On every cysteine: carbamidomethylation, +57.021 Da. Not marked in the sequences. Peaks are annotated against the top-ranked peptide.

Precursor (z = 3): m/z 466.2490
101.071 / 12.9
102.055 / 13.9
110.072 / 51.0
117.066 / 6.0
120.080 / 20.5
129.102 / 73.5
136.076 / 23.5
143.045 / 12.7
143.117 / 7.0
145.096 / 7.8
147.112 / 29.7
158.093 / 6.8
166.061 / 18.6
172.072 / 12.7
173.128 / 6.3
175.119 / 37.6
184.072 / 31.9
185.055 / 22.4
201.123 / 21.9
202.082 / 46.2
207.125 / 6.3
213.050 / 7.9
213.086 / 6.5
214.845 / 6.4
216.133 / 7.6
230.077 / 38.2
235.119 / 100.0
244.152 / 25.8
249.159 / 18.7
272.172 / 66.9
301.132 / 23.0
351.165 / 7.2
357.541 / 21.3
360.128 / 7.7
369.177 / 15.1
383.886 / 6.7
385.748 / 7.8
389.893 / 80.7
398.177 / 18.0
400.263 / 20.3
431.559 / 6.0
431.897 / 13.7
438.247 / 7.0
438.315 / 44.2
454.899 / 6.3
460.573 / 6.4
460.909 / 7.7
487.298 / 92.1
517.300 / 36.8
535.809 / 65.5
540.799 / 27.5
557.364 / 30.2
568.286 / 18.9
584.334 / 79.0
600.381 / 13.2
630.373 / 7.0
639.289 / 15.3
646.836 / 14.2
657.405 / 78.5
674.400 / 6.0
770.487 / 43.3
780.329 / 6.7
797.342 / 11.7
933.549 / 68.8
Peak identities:
- internal PH, 235.119
- y4, 487.298
- y10^3, 389.893
- y10^2, 584.334
- y6, 657.405
- y8, 933.549
- y2, 272.172
- y9^2, 535.809
- H immonium, 110.072
- a2, 202.082
- y7, 770.487
- b2, 230.077
- y1, 175.119
- y4^2, 244.152
- Y immonium, 136.076
- internal HY, 301.132
- internal LS, 201.123
- y9^3, 357.541
- y3, 400.263
- internal PHYIG, 568.286
- y5, 600.381
- b2-17, 213.050
- y7^2, 385.748
- prec-17^3+i, 460.909
- internal SK, 216.133
- y1-17, 158.093
- b7-17, 780.329
- internal DP, 213.086
- prec-17^3, 460.573
- internal PH-28, 207.125
- internal LS-28, 173.128
Call: NDPHYIGLSKPR
Confidence in the match: 0.99
Error: -0.5 ppm | Bond coverage: 10 of 11 | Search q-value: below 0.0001 | Precursor neutral mass: 1395.725 Da | Order taken from the database: N1-D2

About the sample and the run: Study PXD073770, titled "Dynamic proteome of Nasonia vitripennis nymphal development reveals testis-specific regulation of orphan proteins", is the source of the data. The sample is from Nasonia vitripennis. Proteins were cut into peptides with trypsin. The instrument used was Q Exactive HF.